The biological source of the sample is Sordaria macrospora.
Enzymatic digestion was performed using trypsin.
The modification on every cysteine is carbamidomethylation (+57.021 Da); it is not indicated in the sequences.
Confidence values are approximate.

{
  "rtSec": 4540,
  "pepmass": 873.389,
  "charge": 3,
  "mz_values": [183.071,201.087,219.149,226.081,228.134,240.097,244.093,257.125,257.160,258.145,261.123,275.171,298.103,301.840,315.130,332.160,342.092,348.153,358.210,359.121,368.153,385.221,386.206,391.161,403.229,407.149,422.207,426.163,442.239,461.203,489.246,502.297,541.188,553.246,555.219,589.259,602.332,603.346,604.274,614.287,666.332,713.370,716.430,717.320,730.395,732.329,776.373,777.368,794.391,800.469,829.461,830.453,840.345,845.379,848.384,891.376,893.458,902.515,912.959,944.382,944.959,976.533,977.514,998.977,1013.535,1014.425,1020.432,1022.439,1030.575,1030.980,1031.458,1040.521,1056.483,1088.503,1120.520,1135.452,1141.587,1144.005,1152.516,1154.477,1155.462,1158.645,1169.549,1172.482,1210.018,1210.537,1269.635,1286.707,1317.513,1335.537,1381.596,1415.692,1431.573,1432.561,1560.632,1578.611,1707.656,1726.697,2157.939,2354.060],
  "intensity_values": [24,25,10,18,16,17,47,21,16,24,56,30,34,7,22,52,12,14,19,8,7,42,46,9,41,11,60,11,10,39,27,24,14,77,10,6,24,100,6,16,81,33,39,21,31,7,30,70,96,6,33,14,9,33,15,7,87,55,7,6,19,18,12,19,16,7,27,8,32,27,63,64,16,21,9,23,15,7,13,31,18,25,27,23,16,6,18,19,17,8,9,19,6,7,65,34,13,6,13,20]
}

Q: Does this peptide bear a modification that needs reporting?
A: Yes, list oxidation on M20.

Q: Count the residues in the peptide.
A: It contains 22 residues.

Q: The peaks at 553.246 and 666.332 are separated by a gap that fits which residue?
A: Gap of 113.086 observed, consistent with residue mass 113.084 for leucine or isoleucine (L/I).

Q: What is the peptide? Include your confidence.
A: EADQDGDGRIDYNEFVQLMM[Oxidation]QK (98%)

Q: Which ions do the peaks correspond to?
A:
b2: 201.087
y2-H2O: 257.160
y2-NH3: 258.145
y2: 275.171
b3-H2O: 298.103
int. ADQ: 315.130
y3-CH4SO: 358.210
int. DQD: 359.121
int. RID: 385.221
int. NEF: 391.161
y3: 422.207
b4-H2O: 426.163
int. DGRI: 442.239
y4-CH4SO: 489.246
b5-H2O: 541.188
y4: 553.246
y5-CH4SO: 602.332
y5: 666.332
y6-CH4SO: 730.395
y6-NH3: 777.368
y6: 794.391
y7-CH4SO: 829.461
y7: 893.458
b9: 944.382
y8-CH4SO: 976.533
y8: 1040.521
b11-H2O: 1154.477
b11-NH3: 1155.462
b11: 1172.482
b12: 1335.537
b13-H2O: 1431.573
b13-NH3: 1432.561
b14-H2O: 1560.632
y18-NH3: 2157.939
y20-CH4SO: 2354.060